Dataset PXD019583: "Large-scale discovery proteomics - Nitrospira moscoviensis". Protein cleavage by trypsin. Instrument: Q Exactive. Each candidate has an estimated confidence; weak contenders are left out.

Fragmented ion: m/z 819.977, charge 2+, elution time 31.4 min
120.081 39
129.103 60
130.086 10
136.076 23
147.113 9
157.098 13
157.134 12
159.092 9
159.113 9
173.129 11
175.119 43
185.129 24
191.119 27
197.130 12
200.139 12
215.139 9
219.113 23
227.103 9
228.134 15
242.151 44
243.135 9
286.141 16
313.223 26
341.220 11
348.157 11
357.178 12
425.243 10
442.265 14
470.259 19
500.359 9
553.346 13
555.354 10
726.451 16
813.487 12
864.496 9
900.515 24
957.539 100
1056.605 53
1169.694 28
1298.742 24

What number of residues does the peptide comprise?
16 amino acid residues.

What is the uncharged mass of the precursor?
1637.939 Da; that is (m/z − 1.00728) times 2.

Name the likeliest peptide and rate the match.
LAGVELVGSSPEILVR
Posterior probability: 99%

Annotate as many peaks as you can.
175.12 (y(1)), 500.36 (y(4)), 726.45 (y(6)), 813.49 (y(7)), 900.52 (y(8)), 957.54 (y(9)), 1056.61 (y(10)), 1169.69 (y(11)), 1298.74 (y(12)), 185.13 (b(2)), 242.15 (b(3)), 341.22 (b(4)), 470.26 (b(5)), 157.13 (a(2)), 313.22 (a(4)), 442.27 (a(5)), 129.10 (internal GV-28), 157.10 (internal GV), 215.14 (internal EL-28), 227.10 (internal PE), 228.13 (internal AGV), 243.14 (internal EL), 286.14 (internal GVE), 357.18 (internal AGVE)

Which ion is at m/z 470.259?
The peak at m/z 470.259 is b(5): the first 5 residues (LAGVE), charge 1+.

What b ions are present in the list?
b2, b3, b4 and b5.